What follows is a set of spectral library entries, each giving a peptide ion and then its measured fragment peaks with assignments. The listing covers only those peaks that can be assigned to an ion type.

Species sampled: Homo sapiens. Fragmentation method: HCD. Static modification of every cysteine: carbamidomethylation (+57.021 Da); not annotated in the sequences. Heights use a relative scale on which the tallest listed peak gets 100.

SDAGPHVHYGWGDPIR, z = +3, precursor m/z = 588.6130
• 110.072(21) = immonium H
• 136.076(74) = immonium Y
• 159.092(6) = immonium W
• 175.071(7) = a2+
• 175.119(34) = y1+
• 203.067(27) = b2+
• 385.255(100) = y3+
• 557.305(26) = y5+
• 668.840(9) = y11++
• 743.385(8) = y6+
• 745.870(9) = y13++
• 746.366(10) = y13++ M+1
• 800.402(28) = y7+
• 882.418(7) = p++
• 882.921(10) = p++ M+1
• 963.464(11) = y8+
• 1100.535(9) = y9+
Assignment confidence: 99%

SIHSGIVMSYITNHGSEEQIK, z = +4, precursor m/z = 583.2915
• 110.072(22) = immonium H
• 129.103(13) = y1-H2O+
• 130.087(13) = y1-NH3+
• 136.076(47) = immonium Y
• 147.113(20) = y1+
• 173.129(7) = a2+
• 223.108(39) = SY-CO internal
• 225.098(7) = HS internal
• 251.103(23) = SY internal
• 260.198(13) = y2+
• 320.172(8) = b3-H2O+
• 338.183(20) = b3+
• 364.132(10) = MSY-H2O internal
• 382.143(6) = MSY internal
• 395.205(13) = IHSG internal
• 425.214(10) = b4+
• 464.229(46) = y8++
• 482.236(39) = b5+
• 517.298(9) = y4+
• 521.252(14) = y9++
• 521.755(15) = y9++ M+1
• 562.771(6) = y10-H2O++
• 563.263(20) = y10-NH3++
• 567.326(26) = a6+
• 571.777(63) = y10++
• 577.313(15) = b6-H2O+
• 595.321(98) = b6+
• 619.315(7) = y11-H2O++
• 628.319(85) = y11++
• 666.397(11) = a7+
• 676.380(17) = b7-H2O+
• 694.390(79) = b7+
• 701.335(10) = y12-NH3++
• 709.850(50) = y12++
• 733.367(8) = y6+
• 744.361(10) = y13-H2O++
• 744.861(13) = y13-H2O++ M+1
• 745.357(16) = y13-H2O++ M+2
• 753.365(98) = y13++
• 753.868(100) = y13++ M+1
• 790.396(44) = y7+
• 809.882(9) = y14-H2O++
• 810.379(19) = y14-NH3++
• 818.887(35) = y14++
• 825.430(12) = b8+
• 894.456(10) = b9-H2O+
• 912.461(5) = b9+
• 927.455(23) = y8+
• 1041.495(11) = y9+
• 1142.550(24) = y10+
Assignment confidence: 99%

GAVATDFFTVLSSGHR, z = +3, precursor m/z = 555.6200
• 110.072(4) = immonium H
• 120.081(35) = immonium F
• 129.066(11) = b2+
• 143.118(14) = AV-CO internal
• 155.082(7) = AT-H2O internal
• 171.113(9) = AV internal
• 173.093(5) = AT internal
• 173.129(4) = TV-CO internal
• 175.119(19) = y1+
• 183.113(26) = TV-H2O internal
• 185.166(6) = VL-CO internal
• 201.124(4) = TV internal
• 213.161(11) = VL internal
• 217.081(7) = TD internal
• 228.135(34) = b3+
• 235.108(10) = DF-CO internal
• 263.104(8) = DF internal
• 267.149(8) = FF-CO internal
• 270.109(14) = ATD-H2O internal
• 271.176(4) = a4+
• 288.120(10) = ATD internal
• 295.145(6) = FF internal
• 299.172(3) = b4+
• 312.177(5) = y2+
• 328.678(3) = y6++
• 346.141(5) = TDF-H2O internal
• 364.150(11) = TDF internal
• 369.203(12) = y3+
• 378.180(9) = FFT-H2O internal
• 396.195(4) = FFT internal
• 410.173(4) = DFF internal
• 435.189(4) = ATDF internal
• 456.233(25) = y4+
• 502.272(4) = y9++
• 511.222(4) = TDFF internal
• 526.240(3) = y5-NH3+
• 543.265(95) = y5+
• 566.798(3) = y10-H2O++
• 575.804(5) = y10++
• 638.339(6) = y6-H2O+
• 639.327(4) = y6-NH3+
• 656.349(100) = y6+
• 683.842(4) = y12++
• 719.362(4) = y13++
• 755.417(47) = y7+
• 838.458(4) = y8-H2O+
• 839.441(3) = y8-NH3+
• 856.465(68) = y8+
• 985.521(5) = y9-H2O+
• 1003.534(37) = y9+
• 1150.604(7) = y10+
• 1265.637(4) = y11+
Assignment confidence: 99%

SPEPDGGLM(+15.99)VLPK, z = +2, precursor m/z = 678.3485
• 129.102(24) = y1-H2O+
• 130.086(8) = y1-NH3+
• 147.113(25) = y1+
• 157.097(43) = a2+
• 185.092(67) = b2+
• 226.155(9) = y2-H2O+
• 244.166(71) = y2+
• 296.124(15) = b3-H2O+
• 314.135(47) = b3+
• 357.250(12) = y3+
• 521.784(41) = y10++
• 766.485(8) = y8-CH4SO+
• 830.486(22) = y8+
• 945.503(15) = y9+
• 978.565(49) = y10-CH4SO+
• 1042.561(100) = y10+
• 1107.599(7) = y11-CH4SO+
• 1112.533(8) = b11+
• 1171.596(14) = y11+
Assignment confidence: 99%